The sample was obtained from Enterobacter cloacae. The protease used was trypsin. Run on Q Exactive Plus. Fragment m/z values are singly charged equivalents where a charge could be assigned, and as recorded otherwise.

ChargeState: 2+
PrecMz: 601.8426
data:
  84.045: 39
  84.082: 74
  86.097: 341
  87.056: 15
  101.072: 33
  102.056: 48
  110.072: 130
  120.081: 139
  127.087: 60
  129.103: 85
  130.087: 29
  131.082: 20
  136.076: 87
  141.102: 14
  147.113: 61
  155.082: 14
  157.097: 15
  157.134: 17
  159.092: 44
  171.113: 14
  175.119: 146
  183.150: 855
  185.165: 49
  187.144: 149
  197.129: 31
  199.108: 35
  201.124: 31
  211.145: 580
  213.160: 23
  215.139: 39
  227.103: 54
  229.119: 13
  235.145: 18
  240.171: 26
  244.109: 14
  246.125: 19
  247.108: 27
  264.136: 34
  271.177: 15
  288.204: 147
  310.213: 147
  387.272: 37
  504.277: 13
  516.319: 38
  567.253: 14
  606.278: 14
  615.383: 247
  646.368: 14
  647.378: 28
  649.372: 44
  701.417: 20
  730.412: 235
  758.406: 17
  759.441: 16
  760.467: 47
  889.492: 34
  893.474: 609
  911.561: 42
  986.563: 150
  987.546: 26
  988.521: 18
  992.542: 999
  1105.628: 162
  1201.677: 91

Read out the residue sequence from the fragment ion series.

At charge 2+, a precursor m/z of 601.8426 gives a neutral mass of 1201.671 Da.

y ladder, read from the C-terminal end, beginning with water plus a proton (19.018):
y1 175.119: +156.101 = R
y2 288.204: +113.085 = L/I
y3 387.272: +99.068 = V
y4 516.319: +129.047 = E
y5 615.383: +99.064 = V
y6 730.412: +115.029 = D
y7 893.474: +163.062 = Y
y8 992.542: +99.068 = V
y9 1105.628: +113.086 = L/I
End of the y ladder to MH+: 97.05 = P

b series | from N-terminus | start H+ (1.007):
b2 211.145: +210.138 = perhaps L/I + P (order unknown)
b3 310.213: +99.068 = V

PIVYDVEVLR matches; calculated mass 1201.671 Da. Caveat: nothing in these steps tells L from I.

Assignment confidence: near certain
Marked peaks:
y(8) 992.542
a(2) 183.150
y(7) 893.474
b(2) 211.145
immonium L/I 86.097
y(5) 615.383
y(6) 730.412
y(9) 1105.628
y(2) 288.204
b(3) 310.213
y(1) 175.119
immonium Y 136.076
IV-CO internal 185.165
immonium E 102.056
immonium E-H2O 84.045
y(4) 516.319
y(3) 387.272
VE-CO internal 201.124
IV internal 213.160
y(2)-NH3 271.177
VE internal 229.119